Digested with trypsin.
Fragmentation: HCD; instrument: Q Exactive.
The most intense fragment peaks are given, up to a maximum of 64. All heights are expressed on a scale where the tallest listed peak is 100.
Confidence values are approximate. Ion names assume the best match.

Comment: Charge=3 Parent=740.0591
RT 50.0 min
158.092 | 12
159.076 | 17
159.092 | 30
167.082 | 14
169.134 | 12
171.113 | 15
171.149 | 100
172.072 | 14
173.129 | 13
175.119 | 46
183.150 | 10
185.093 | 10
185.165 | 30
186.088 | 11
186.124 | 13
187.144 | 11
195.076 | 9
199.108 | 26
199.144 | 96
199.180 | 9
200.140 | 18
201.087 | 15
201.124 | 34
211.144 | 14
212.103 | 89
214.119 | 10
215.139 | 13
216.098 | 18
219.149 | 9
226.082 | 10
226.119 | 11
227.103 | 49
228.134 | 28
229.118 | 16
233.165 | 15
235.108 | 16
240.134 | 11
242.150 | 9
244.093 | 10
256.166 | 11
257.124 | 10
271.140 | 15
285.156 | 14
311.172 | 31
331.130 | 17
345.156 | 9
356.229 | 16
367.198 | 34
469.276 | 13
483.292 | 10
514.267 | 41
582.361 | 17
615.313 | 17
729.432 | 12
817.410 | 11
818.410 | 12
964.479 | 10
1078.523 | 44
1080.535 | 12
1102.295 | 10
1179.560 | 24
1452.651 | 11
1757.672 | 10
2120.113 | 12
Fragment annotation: y_3 +GYK (367.198), y_4 +F (514.267), y_5 +T (615.313), y_7 +TT (817.410), y_8 +F (964.479), y_10 +GG (1078.523), y_11 +T (1179.560), b_2 +VV (199.144), b_5 +VGN (469.276), b_6 +I (582.361), b_7 +F (729.432), a_2 (171.149), int TGG (216.098), int VVG (256.166), int VGN (271.140), int GNI (285.156), int PNV (311.172)
Likeliest peptide: VVVGNIFPNVTGGFTTTFGYK (confidence 99%)
Chemical formula: C105H156N24O29 | Precursor mass error: +3.8 ppm | Matched intensity: 39% | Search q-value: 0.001